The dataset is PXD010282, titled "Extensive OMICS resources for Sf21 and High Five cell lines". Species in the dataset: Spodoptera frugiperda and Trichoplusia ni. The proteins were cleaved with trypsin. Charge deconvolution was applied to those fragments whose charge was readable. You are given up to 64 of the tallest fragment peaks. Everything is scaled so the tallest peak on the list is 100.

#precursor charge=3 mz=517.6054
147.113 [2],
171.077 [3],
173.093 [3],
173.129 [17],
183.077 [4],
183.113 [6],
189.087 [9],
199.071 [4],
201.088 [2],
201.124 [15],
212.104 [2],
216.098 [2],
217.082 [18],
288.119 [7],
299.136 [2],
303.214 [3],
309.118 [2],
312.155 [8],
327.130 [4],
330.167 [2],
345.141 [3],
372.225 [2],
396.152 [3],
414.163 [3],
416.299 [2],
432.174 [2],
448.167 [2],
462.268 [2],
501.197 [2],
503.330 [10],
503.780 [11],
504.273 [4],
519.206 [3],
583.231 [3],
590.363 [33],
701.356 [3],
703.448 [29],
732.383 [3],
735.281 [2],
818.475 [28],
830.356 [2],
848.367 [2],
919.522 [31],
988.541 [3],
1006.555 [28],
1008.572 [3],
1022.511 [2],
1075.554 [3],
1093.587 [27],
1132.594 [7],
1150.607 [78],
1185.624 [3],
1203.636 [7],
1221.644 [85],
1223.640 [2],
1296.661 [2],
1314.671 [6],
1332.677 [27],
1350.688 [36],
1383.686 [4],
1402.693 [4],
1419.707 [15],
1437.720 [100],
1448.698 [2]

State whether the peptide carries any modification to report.
No, none.

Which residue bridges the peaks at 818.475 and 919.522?
They sit 101.047 apart, and that matches threonine (T) (residue mass 101.048).

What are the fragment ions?
147.113 → y1
303.214 → y2
416.299 → y3
503.330 → y4
590.363 → y5
703.448 → y6
818.475 → y7
919.522 → y8
1006.555 → y9
503.780 → y9^2+
1093.587 → y10
1150.607 → y11
1221.644 → y12
1350.688 → y13
1437.720 → y14
201.124 → b2
330.167 → b3
848.367 → b9
988.541 → y9-H2O
1132.594 → y11-H2O
1203.636 → y12-H2O
1332.677 → y13-H2O
1419.707 → y14-H2O
183.113 → b2-H2O
312.155 → b3-H2O
830.356 → b9-H2O
173.129 → a2
171.077 → int. ST-H2O
173.093 → int. EA-CO
183.077 → int. EA-H2O
189.087 → int. ST
199.071 → int. SE-H2O
201.088 → int. EA
216.098 → int. AGS
217.082 → int. SE
288.119 → int. SEA
345.141 → int. SEAG

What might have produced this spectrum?
1. ISEAGSSTDLSSLRK: 99%

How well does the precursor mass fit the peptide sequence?
The theoretical m/z is 517.6055, which gives an error of -0.3 ppm.

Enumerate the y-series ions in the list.
y1, y2, y3, y4, y5, y6, y7, y8, y9, y10, y11, y12, y13 and y14.